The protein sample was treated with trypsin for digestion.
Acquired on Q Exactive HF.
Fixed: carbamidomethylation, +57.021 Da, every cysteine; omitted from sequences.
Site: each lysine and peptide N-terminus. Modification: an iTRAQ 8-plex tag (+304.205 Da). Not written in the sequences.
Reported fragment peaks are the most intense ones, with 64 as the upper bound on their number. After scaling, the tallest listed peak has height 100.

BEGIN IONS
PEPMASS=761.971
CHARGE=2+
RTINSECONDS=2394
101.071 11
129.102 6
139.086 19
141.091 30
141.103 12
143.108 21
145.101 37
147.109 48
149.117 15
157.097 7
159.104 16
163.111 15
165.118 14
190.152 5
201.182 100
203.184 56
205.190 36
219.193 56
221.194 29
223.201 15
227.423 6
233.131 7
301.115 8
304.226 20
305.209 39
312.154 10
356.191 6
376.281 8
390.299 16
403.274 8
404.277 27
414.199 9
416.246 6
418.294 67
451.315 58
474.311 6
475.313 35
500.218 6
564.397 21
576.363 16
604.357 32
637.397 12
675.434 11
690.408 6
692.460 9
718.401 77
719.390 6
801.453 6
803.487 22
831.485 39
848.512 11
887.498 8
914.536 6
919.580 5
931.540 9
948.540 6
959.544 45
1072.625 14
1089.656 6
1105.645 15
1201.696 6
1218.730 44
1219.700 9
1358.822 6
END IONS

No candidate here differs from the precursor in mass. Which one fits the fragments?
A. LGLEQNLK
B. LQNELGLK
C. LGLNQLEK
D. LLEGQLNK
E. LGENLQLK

Pick E, LGENLQLK.

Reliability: 0.99
Annotated peaks: 101.071 (immonium Q); 301.115 (int(GEN)); 305.209 (tag ion); 356.191 (int(NLQ)); 390.299 (a1); 403.274 (y4^2); 418.294 (b1); 451.315 (y1); 475.313 (b2); 564.397 (y2); 576.363 (a3); 604.357 (b3); 675.434 (y3-NH3); 690.408 (a4); 692.460 (y3); 718.401 (b4); 803.487 (a5); 831.485 (b5); 919.580 (y5); 931.540 (a6); 959.544 (b6); 1072.625 (b7); 1105.645 (y7)